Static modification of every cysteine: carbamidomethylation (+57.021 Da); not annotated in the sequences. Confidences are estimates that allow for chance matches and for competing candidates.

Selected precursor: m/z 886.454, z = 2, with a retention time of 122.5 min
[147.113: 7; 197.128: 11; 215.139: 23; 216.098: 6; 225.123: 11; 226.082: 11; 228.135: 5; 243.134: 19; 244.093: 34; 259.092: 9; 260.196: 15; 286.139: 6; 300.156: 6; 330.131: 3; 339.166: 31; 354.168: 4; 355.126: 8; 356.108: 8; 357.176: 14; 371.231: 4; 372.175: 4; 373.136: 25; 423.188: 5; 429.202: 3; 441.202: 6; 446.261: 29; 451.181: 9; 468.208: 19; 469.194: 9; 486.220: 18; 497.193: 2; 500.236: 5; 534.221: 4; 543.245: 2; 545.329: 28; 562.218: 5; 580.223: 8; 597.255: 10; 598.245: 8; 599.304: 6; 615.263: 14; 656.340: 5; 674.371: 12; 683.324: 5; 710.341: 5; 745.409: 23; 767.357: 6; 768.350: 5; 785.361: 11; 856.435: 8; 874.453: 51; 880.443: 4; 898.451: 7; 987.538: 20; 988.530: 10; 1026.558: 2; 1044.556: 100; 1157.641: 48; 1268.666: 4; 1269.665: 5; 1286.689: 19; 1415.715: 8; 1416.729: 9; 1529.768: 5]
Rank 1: ELNEELGIEAEVGELK, probability 0.99
Formula: C76H126N18O30
Theoretical neutral mass: 1770.8887 Da
Bonds covered: 13 of 15
Measured neutral mass: 1770.893 Da
Order taken from the database: E1-L2, G13-E14
Annotation:
147.113 → y1
260.196 → y2
446.261 → y4
545.329 → y5
674.371 → y6
745.409 → y7
874.453 → y8
987.538 → y9
1044.556 → y10
1157.641 → y11
1286.689 → y12
1415.715 → y13
1529.768 → y14
243.134 → b2
357.176 → b3
486.220 → b4
615.263 → b5
785.361 → b7
898.451 → b8
371.231 → y3-H2O
856.435 → y8-H2O
1268.666 → y12-H2O
1269.665 → y12-NH3
225.123 → b2-H2O
339.166 → b3-H2O
468.208 → b4-H2O
469.194 → b4-NH3
597.255 → b5-H2O
710.341 → b6-H2O
767.357 → b7-H2O
880.443 → b8-H2O
215.139 → a2
216.098 → internal NE-CO
226.082 → internal NE-H2O
228.135 → internal LN
244.093 → internal NE
259.092 → internal EE
286.139 → internal EVG
300.156 → internal ELG
330.131 → internal EAE
354.168 → internal EEL-H2O
355.126 → internal NEE-H2O
372.175 → internal EEL
373.136 → internal NEE
1416.729 → y13 M+1

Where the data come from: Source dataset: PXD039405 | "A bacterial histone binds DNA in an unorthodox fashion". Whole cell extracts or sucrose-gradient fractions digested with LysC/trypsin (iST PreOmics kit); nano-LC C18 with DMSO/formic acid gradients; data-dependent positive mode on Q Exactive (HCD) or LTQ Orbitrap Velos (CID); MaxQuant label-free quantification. The sample: organism: Bdellovibrio bacteriovorus; material: cells; extract: whole cell extract; method: Q Exactive, HCD, 120 min gradient. The proteins underwent trypsin digestion. Fragmentation | HCD.